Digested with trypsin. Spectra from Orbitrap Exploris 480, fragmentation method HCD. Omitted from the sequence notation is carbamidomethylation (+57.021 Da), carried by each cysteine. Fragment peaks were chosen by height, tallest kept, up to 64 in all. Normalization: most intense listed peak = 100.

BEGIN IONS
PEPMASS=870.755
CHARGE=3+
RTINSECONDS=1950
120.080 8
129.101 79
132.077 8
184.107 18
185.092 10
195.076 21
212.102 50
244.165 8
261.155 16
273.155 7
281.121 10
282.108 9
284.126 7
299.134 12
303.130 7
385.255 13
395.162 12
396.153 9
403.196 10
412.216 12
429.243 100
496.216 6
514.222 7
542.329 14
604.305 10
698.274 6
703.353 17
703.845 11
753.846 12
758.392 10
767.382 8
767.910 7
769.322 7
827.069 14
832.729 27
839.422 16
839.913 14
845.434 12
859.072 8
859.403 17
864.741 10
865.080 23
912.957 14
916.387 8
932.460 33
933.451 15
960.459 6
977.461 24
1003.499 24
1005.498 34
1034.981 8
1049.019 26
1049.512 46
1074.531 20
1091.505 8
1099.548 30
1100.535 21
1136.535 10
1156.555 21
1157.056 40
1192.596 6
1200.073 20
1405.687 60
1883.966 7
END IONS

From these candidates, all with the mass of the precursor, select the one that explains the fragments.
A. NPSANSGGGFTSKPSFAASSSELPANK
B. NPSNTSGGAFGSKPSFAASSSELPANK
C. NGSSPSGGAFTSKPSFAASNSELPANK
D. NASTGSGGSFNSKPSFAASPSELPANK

Which one? B, NPSNTSGGAFGSKPSFAASSSELPANK. Matched b and y ions: 16 for A, 21 for B, 6 for C and 6 for D.

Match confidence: almost certain
Matched peaks:
120.08 imm F
129.10 y1-H2O
184.11 a2
185.09 internal PS
195.08 b2-NH3
212.10 b2
261.16 y2
273.16 internal GSK
281.12 b3-H2O
282.11 b3-NH3
299.13 b3
303.13 internal SNT
395.16 b4-H2O
396.15 b4-NH3
403.20 internal PSFA
412.22 y4-NH3
429.24 y4
496.22 b5-H2O
514.22 b5
542.33 y5
698.27 b8-NH3
703.35 y14(2+)
758.39 y7
769.32 b9-NH3
839.42 y17(2+)
845.43 y8
864.74 parent-H2O(3+)
865.08 parent-NH3(3+)
912.96 y18(2+)
916.39 b10-NH3
932.46 y9
1003.50 y10
1005.50 y21(2+)
1049.02 y22(2+)
1049.51 y22(2+)+i
1074.53 y11
1091.51 b23(2+)
1099.55 y23(2+)
1156.56 y24(2+)
1157.06 y24(2+)+i
1200.07 y25(2+)
1405.69 y14